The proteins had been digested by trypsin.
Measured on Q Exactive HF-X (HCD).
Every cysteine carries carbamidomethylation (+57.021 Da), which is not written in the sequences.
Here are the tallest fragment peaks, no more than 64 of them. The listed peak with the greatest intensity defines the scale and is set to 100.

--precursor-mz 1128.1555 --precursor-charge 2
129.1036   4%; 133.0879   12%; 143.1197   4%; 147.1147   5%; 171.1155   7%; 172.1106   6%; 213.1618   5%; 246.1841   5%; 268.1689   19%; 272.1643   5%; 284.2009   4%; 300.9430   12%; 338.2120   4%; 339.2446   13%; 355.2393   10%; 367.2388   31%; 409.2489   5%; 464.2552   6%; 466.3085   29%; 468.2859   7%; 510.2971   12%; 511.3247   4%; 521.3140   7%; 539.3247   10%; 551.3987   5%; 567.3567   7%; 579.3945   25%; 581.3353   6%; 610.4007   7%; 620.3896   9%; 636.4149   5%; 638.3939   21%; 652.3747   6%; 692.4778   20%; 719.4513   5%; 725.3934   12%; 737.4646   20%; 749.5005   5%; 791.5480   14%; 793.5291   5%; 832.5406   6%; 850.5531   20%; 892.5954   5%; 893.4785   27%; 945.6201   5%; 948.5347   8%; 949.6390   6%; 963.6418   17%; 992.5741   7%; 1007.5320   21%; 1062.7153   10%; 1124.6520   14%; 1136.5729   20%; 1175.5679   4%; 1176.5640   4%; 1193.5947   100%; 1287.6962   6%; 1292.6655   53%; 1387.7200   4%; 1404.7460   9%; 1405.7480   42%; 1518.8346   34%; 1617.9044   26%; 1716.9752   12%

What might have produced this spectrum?
GITPGLVVLLVGENPASQTYVK [secure, 99%]

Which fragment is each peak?
y1-H2O 129.1036 | a2 143.1197 | y1 147.1147 | b2 171.1155 | int. LV 213.1618 | y2 246.1841 | int. PGL 268.1689 | b3 272.1643 | int. PGLV 367.2388 | y3 409.2489 | int. PGLVV 466.3085 | y4 510.2971 | b6-H2O 521.3140 | b6 539.3247 | int. PGLVVL 579.3945 | a7 610.4007 | b7-H2O 620.3896 | b7 638.3939 | b8-H2O 719.4513 | y6 725.3934 | b8 737.4646 | b9-H2O 832.5406 | b9 850.5531 | y8 893.4785 | b10-H2O 945.6201 | b10 963.6418 | y19^2 992.5741 | y9 1007.5320 | b11 1062.7153 | y10 1136.5729 | y11-NH3 1176.5640 | y11 1193.5947 | y12 1292.6655 | y13 1405.7480 | y14 1518.8346 | y15 1617.9044 | y16 1716.9752

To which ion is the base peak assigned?
The ion at m/z 1193.5947 is y11, corresponding to the last 11 residues (GENPASQTYVK), charge 1+.

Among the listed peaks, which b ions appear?
b2, b3, b6, b7, b8, b9, b10 and b11.

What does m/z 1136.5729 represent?
The ion y10 gives the peak at m/z 1136.5729; it corresponds to the last 10 residues (ENPASQTYVK), charge 1+.

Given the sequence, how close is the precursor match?
Expected m/z 1128.1359; deviation +17.4 ppm.